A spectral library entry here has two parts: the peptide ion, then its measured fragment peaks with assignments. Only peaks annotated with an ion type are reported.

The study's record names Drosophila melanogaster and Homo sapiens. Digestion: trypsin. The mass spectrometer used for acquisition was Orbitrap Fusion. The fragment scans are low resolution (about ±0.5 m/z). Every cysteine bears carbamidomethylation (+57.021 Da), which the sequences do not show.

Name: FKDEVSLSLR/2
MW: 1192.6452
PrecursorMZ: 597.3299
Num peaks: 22
175.1 10 y1
259.1 4 b2-NH3
276.2 19 b2
288.2 3 y2
358.2 3 y3-NH3
373.1 3 b3-H2O
375.2 5 y3
391.2 9 b3
392.1 3 b3 iso1
488.3 6 y4
520.1 4 b4
523.9 31 y9²⁺
575.3 27 y5
576.3 9 y5 iso1
619.2 4 b5
674.3 20 y6
675.3 7 y6 iso1
803.4 22 y7
804.4 9 y7 iso1
900.4 3 y8-H2O
918.4 100 y8
919.4 38 y8 iso1
Posterior probability: 99%

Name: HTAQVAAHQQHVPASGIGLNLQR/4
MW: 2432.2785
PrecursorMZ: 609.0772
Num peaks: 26
175.2 14 y1
239.1 18 b2
416.3 13 y3
437.2 26 b12³⁺
530.3 40 y4
531.3 13 y4 iso1
537.3 16 b5
563.5 45 y11²⁺
596.4 29 b11-H2O²⁺
605.2 65 b11²⁺
643.3 19 y5
645.9 29 b12-H2O²⁺
655.3 55 b12²⁺
700.3 100 y6
701.3 44 y6 iso1
773.5 10 b15-H2O²⁺
811.0 31 b16²⁺
813.4 10 y7
870.4 17 y8
871.4 11 y8 iso1
896.1 12 b18²⁺
957.5 31 y9
958.4 17 y9 iso1
1028.5 14 y10
1125.6 22 y11
1126.5 13 y11 iso1
Posterior probability: 99%